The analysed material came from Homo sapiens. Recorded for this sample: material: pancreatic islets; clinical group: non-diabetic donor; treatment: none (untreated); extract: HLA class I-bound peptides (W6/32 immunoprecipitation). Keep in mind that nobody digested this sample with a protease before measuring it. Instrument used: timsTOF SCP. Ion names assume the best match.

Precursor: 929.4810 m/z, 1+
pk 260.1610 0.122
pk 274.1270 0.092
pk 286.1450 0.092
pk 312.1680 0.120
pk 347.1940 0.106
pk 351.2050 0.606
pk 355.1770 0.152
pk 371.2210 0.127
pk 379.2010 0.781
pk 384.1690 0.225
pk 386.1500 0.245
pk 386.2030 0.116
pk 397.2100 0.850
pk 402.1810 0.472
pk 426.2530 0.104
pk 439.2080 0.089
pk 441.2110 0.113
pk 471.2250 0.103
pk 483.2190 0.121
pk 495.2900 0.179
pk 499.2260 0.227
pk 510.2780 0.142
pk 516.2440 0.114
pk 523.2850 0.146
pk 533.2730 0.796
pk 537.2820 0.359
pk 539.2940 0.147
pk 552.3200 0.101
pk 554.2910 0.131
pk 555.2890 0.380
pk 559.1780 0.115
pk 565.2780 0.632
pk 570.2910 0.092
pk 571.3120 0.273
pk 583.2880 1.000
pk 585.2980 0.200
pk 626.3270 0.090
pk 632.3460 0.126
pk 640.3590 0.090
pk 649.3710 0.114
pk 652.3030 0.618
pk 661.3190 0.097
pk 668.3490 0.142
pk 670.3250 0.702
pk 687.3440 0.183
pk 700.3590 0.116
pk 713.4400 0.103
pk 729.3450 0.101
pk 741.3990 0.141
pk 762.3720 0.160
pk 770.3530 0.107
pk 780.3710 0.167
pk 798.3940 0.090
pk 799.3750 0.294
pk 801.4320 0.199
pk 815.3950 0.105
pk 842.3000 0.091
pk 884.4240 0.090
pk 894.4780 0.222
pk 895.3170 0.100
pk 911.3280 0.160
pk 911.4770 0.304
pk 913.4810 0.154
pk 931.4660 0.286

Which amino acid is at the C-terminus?
Leucine or isoleucine, symbol L/I.

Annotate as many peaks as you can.
260.16 y2+, 347.19 y3+, 533.27 y4+, 632.35 y5+, 397.21 b4+, 583.29 b5+, 670.33 b6+, 798.39 b7+, 516.24 y4-NH3+, 379.20 b4-H2O+, 565.28 b5-H2O+, 652.30 b6-H2O+, 780.37 b7-H2O+, 555.29 a5+, 911.48 parent-H2O+, 384.17 int. WSQ-H2O, 402.18 int. WSQ

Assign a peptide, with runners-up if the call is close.
EPAVWSQL, 99%

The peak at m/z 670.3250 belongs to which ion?
The identity of the m/z 670.3250 peak is b6+: the first 6 residues (EPAVWS), charge 1+.

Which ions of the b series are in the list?
b4, b5, b6 and b7.